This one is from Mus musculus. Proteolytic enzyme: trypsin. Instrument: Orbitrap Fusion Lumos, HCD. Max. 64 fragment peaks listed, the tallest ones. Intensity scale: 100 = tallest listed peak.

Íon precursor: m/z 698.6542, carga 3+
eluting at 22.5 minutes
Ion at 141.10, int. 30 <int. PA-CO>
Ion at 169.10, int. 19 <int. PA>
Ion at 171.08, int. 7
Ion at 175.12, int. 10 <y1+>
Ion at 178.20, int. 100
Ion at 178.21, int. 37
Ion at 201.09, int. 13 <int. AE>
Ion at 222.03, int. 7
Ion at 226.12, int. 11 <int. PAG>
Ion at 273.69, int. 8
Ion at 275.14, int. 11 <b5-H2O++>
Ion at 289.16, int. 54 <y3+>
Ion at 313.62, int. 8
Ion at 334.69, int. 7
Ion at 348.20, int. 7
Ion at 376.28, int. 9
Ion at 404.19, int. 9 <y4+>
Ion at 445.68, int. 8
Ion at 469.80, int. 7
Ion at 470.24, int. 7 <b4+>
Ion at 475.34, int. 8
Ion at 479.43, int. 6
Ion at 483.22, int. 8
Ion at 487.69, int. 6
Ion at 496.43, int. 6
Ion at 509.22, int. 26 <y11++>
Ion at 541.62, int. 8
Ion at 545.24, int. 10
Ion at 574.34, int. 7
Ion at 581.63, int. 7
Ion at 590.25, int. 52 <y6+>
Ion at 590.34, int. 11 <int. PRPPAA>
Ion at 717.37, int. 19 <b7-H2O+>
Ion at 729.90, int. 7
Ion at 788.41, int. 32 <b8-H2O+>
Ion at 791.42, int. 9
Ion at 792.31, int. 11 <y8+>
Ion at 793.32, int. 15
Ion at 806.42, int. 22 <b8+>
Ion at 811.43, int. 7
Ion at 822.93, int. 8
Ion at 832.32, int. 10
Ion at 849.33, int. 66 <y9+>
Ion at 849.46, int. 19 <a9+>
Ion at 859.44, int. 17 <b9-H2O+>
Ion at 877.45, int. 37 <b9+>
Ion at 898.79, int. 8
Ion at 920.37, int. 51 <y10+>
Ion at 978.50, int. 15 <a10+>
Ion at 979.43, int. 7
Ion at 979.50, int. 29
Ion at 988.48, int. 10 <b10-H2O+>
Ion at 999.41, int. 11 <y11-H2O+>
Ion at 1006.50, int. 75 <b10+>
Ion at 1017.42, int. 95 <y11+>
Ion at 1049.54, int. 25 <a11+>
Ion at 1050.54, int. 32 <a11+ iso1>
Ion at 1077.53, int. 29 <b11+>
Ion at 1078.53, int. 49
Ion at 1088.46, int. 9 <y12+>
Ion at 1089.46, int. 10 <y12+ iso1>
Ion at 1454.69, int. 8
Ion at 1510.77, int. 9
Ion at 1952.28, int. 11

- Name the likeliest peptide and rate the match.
  ESPRPPAAAEAPAGSDGEDGGR
Assignment confidence: 0.99
Other possibilities: none